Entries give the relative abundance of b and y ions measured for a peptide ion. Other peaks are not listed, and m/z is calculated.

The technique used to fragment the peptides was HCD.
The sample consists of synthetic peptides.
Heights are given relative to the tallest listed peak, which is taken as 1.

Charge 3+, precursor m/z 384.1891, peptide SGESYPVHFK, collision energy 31
145.061 <0.434> (b2)
147.113 <0.685> (y1)
216.124 <0.056> (y3^2+)
274.103 <0.123> (b3)
294.181 <0.146> (y2)
314.184 <0.573> (y5^2+)
361.135 <0.072> (b4)
395.716 <0.094> (y6^2+)
431.240 <0.295> (y3)
439.232 <0.105> (y7^2+)
524.199 <0.038> (b5)
530.309 <0.157> (y4)
621.251 <0.010> (b6)
627.361 <1.000> (y5)
790.425 <0.082> (y6)
877.457 <0.117> (y7)

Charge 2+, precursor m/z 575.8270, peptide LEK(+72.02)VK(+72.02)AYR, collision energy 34
175.119 <0.184> (y1)
243.134 <0.149> (b2)
305.171 <0.010> (y4^2+)
338.182 <0.141> (y2)
354.706 <0.027> (y5^2+)
409.219 <0.347> (y3)
443.250 <0.306> (b3)
454.764 <0.121> (y6^2+)
519.285 <0.009> (y7^2+)
542.318 <0.022> (b4)
609.336 <0.823> (y4)
708.404 <0.885> (y5)
908.520 <1.000> (y6)
1037.563 <0.349> (y7)

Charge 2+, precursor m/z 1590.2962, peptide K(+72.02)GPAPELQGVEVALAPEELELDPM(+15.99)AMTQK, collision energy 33
147.113 <0.064> (y1)
258.145 <0.122> (b2)
355.198 <0.262> (b3)
376.219 <0.130> (y3)
426.235 <0.219> (b4)
507.260 <0.098> (y4)
578.297 <0.147> (y5)
652.330 <0.133> (b6)
765.414 <0.136> (b7)
822.385 <1.000> (y7)
937.412 <0.075> (y8)
1049.563 <0.081> (b10)
1178.605 <0.122> (b11)
1348.711 <0.127> (b13)
1421.665 <0.084> (y12)
1461.795 <0.083> (b14)
1647.760 <0.102> (y14)

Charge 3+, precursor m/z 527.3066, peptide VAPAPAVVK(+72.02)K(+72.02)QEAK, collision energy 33
147.113 <1.000> (y1)
171.113 <0.234> (b2)
218.150 <0.183> (y2)
268.166 <0.204> (b3)
339.203 <0.071> (b4)
436.255 <0.223> (b5)
438.245 <0.084> (y6^2+)
475.251 <0.100> (y4)
507.293 <0.109> (b6)
621.359 <0.124> (y10^2+)
675.367 <0.655> (y5)
705.429 <0.090> (b8)
875.483 <0.275> (y6)
974.552 <0.169> (y7)
1073.620 <0.090> (y8)
1241.710 <0.080> (y10)

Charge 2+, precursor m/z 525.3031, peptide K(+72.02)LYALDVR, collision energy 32
175.119 <0.219> (y1)
274.187 <0.696> (y2)
314.207 <0.207> (b2)
389.214 <0.038> (y3)
425.245 <0.033> (y7^2+)
477.271 <0.177> (b3)
502.298 <0.111> (y4)
548.308 <0.021> (b4)
573.336 <0.205> (y5)
736.399 <1.000> (y6)
776.419 <0.002> (b6)
849.483 <0.276> (y7)

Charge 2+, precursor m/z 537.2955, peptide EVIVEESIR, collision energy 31
175.119 <0.525> (y1)
229.118 <0.515> (b2)
288.203 <0.032> (y2)
342.202 <0.144> (b3)
366.698 <0.026> (y6^2+)
375.235 <0.157> (y3)
423.240 <0.010> (y7^2+)
504.278 <0.317> (y4)
633.320 <0.896> (y5)
732.389 <1.000> (y6)
786.388 <0.007> (b7)
845.473 <0.643> (y7)
944.541 <0.008> (y8)

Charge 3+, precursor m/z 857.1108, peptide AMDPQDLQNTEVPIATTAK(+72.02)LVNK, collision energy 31
147.113 <0.382> (y1)
203.085 <0.206> (b2)
237.158 <0.022> (y4^2+)
261.156 <0.242> (y2)
318.112 <0.269> (b3)
360.224 <0.053> (y3)
423.258 <0.089> (y7^2+)
473.308 <0.132> (y4)
509.301 <0.106> (y9^2+)
543.223 <0.164> (b5)
614.369 <0.428> (y11^2+)
658.250 <0.197> (b6)
673.424 <0.120> (y5)
728.424 <0.027> (y13^2+)
744.461 <0.195> (y6)
771.334 <0.485> (b7)
835.970 <0.043> (y15^2+)
845.509 <0.215> (y7)
899.393 <0.191> (b8)
946.557 <0.266> (y8)
1013.436 <0.207> (b9)
1017.594 <0.447> (y9)
1114.483 <0.065> (b10)
1130.678 <0.053> (y10)
1212.110 <0.071> (b22^2+)
1227.731 <1.000> (y11)
1243.526 <0.179> (b11)
1326.799 <0.126> (y12)
1342.594 <0.068> (b12)
1439.647 <0.017> (b13)

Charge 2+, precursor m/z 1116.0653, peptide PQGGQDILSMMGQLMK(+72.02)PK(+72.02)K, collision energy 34
147.113 <0.112> (y1)
226.119 <0.291> (b2)
283.140 <0.087> (b3)
340.162 <0.060> (b4)
347.229 <0.088> (y2)
444.282 <1.000> (y3)
468.220 <0.182> (b5)
583.247 <0.304> (b6)
644.398 <0.284> (y4)
668.345 <0.107> (y10^2+)
696.331 <0.108> (b7)
775.438 <0.106> (y5)
809.415 <0.092> (b8)
1073.602 <0.085> (y8)
1204.643 <0.099> (y9)
1335.683 <0.106> (y10)
1422.715 <0.203> (y11)
1535.799 <0.196> (y12)

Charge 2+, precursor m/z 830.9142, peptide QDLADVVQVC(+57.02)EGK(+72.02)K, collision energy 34
147.113 <0.357> (y1)
244.093 <1.000> (b2)
347.229 <0.246> (y2)
357.177 <0.788> (b3)
404.250 <0.638> (y3)
428.214 <0.116> (b4)
533.293 <0.348> (y4)
543.241 <0.241> (b5)
642.309 <0.114> (b6)
741.378 <0.055> (b7)

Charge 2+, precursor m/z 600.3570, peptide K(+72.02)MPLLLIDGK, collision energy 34
147.113 <0.024> (y1)
204.134 <0.172> (y2)
319.161 <0.158> (y3)
332.164 <0.136> (b2)
429.217 <0.018> (b3)
432.245 <0.201> (y4)
434.779 <0.128> (y8^2+)
542.301 <0.012> (b4)
545.329 <0.200> (y5)
655.385 <0.017> (b5)
658.413 <0.245> (y6)
768.469 <0.009> (b6)
771.497 <0.108> (y7)
868.550 <1.000> (y8)
999.591 <0.058> (y9)

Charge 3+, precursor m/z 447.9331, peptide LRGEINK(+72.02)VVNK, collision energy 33
147.113 <0.324> (y1)
228.632 <0.029> (b4^2+)
261.156 <0.768> (y2)
270.192 <0.116> (b2)
327.214 <0.049> (b3)
360.224 <0.619> (y3)
442.253 <0.250> (b7^2+)
456.257 <1.000> (b4)
459.293 <0.396> (y4)
569.341 <0.315> (b5)
659.409 <0.157> (y5)
683.383 <0.507> (b6)
773.452 <0.086> (y6)
883.500 <0.195> (b7)
982.568 <0.037> (b8)